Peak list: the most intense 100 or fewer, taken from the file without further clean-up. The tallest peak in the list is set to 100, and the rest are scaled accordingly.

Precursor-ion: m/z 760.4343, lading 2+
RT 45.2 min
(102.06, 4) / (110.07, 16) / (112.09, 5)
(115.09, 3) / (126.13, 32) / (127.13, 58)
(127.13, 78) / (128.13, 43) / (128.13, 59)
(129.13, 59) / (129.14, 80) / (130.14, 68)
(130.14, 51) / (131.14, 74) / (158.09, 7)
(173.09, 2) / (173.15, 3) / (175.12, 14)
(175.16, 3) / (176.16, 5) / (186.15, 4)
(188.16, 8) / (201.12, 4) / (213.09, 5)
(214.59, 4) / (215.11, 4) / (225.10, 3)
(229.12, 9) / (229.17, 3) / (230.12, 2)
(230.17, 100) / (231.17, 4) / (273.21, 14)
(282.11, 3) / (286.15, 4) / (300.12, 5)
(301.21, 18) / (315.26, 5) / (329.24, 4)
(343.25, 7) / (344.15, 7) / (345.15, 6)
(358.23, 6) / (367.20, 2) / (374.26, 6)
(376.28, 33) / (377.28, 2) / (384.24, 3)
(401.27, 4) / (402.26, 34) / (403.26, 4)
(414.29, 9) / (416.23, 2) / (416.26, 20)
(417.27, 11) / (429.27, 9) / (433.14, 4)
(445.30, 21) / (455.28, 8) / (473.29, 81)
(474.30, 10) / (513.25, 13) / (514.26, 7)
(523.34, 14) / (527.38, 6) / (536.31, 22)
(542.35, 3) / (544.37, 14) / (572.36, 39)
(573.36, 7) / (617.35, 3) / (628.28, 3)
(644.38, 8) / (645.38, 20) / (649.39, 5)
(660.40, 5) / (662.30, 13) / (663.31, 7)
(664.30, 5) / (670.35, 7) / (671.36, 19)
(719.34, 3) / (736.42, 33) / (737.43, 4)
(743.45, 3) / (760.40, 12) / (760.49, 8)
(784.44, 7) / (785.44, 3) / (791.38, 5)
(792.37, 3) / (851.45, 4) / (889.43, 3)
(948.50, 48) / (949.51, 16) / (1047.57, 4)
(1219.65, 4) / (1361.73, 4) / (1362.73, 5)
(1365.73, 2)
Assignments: 376.28 (y1) | 536.31 (y2) | 649.39 (y3) | 736.42 (y4) | 851.45 (y5) | 948.50 (y6) | 1047.57 (y7) | 1219.65 (y9) | 301.21 (b1) | 402.26 (b2) | 473.29 (b3) | 572.36 (b4) | 784.44 (b6) | 384.24 (b2-H2O) | 455.28 (b3-H2O) | 273.21 (a1) | 374.26 (a2) | 445.30 (a3) | 544.37 (a4) | 173.09 (int. TA) | 201.12 (int. SL) | 213.09 (int. PD) | 282.11 (int. PDS-H2O) | 300.12 (int. PDS) | 230.17 (whole tag) | 126.13 (reporter ion) | 127.13 (reporter ion) | 127.13 (reporter ion) | 128.13 (reporter ion) | 128.13 (reporter ion) | 129.13 (reporter ion) | 129.14 (reporter ion) | 130.14 (reporter ion) | 130.14 (reporter ion) | 131.14 (reporter ion) | 231.17 (whole tag isotope) | 377.28 (y1 isotope) | 403.26 (b2 isotope) | 474.30 (b3 isotope) | 573.36 (b4 isotope) | 737.43 (y4 isotope) | 785.44 (b6 isotope) | 949.51 (y6 isotope)
Proposed sequence: [TMT6plex]-ATAVPDSLC[Carbamidomethyl]K[TMT6plex] 0.99
Modified residues: a TMT 6/10/11-plex tag on the N-terminus, carbamidomethylation on C9 and a TMT 6/10/11-plex tag on K10
Precursor error: +3.9 ppm
Species: Mus musculus
Observed mass: 1518.854 Da

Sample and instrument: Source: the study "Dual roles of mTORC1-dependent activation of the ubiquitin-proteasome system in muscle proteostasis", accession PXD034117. The biological source of the sample is Mus musculus. Recorded for this sample: material: skeletal muscle. The proteins were cleaved with trypsin. Instrument of acquisition: Q Exactive HF.